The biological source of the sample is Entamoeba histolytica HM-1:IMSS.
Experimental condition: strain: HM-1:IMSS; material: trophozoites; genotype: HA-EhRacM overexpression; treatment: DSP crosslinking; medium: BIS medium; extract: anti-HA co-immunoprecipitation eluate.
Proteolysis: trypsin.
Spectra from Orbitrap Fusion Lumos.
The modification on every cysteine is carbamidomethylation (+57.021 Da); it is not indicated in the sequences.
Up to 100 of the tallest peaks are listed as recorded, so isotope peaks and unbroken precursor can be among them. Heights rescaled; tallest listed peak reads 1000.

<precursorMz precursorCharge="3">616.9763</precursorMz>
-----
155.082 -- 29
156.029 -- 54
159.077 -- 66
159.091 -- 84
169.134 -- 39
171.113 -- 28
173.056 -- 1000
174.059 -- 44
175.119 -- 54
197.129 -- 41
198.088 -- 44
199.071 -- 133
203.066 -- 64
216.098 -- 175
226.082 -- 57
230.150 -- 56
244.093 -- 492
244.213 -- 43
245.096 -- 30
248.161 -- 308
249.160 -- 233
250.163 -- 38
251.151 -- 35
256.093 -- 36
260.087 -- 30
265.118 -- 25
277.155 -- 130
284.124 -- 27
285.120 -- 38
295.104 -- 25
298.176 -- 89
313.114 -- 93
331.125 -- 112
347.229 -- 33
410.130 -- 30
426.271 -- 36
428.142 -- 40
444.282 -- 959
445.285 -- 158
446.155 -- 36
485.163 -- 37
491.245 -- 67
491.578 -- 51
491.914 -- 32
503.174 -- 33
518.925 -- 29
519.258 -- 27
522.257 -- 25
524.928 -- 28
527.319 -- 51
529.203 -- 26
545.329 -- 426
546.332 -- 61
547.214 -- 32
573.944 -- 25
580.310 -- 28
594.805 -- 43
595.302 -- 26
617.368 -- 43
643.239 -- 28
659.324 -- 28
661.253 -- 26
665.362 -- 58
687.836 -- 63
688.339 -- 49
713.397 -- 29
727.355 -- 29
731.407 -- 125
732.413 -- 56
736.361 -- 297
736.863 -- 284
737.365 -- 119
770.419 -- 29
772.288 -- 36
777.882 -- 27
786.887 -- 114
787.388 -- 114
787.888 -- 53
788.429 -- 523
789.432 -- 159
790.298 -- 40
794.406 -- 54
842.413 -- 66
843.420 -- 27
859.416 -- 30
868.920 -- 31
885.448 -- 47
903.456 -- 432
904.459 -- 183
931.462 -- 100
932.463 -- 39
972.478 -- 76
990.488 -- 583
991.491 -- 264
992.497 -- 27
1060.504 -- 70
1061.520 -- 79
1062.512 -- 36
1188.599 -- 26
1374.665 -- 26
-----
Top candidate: IYTPGEKEHETFLER
Est. probability: 0.99
PTMs: none
Monoisotopic mass: 1847.9054 Da
Precursor error: +0.9 ppm
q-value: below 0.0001
Source protein: Malate dehydrogenase, putative (EHI_092450, C4LV07)
Position in protein: 324-338
Protein's organism: Entamoeba histolytica
Neutral mass: 1847.907 Da
Order taken from the database: I1-Y2, T11-E14
Fragment annotation: 175.119: y1 | 249.160: a2 | 250.163: a2 13C | 277.155: b2 | 491.245: y12+++ | 491.578: y12+++ 13C | 491.914: y12+++ 13C2 | 524.928: y13+++ | 594.805: y9++ | 595.302: y9++ 13C | 659.324: y10++ | 665.362: y5 | 687.836: y11++ | 688.339: y11++ 13C | 727.355: y12-H2O++ | 736.361: y12++ | 736.863: y12++ 13C | 737.365: y12++ 13C2 | 777.882: y13-H2O++ | 786.887: y13++ | 787.388: y13++ 13C | 787.888: y13++ 13C2 | 794.406: y6 | 859.416: y14-H2O++ | 931.462: y7 | 932.463: y7 13C | 1060.504: y8 | 1188.599: y9 | 1374.665: y11
Looks chimeric with: DGASDGWTPVTK [z=2] - 173.056: b2 | 244.093: b3 | 248.161: y2 | 331.125: b4 | 347.229: y3 | 444.282: y4 | 446.155: b5 | 503.174: b6 | 545.329: y5 | 731.407: y6 | 788.429: y7 | 790.298: b8 | 903.456: y8 | 990.488: y9 | 1061.520: y10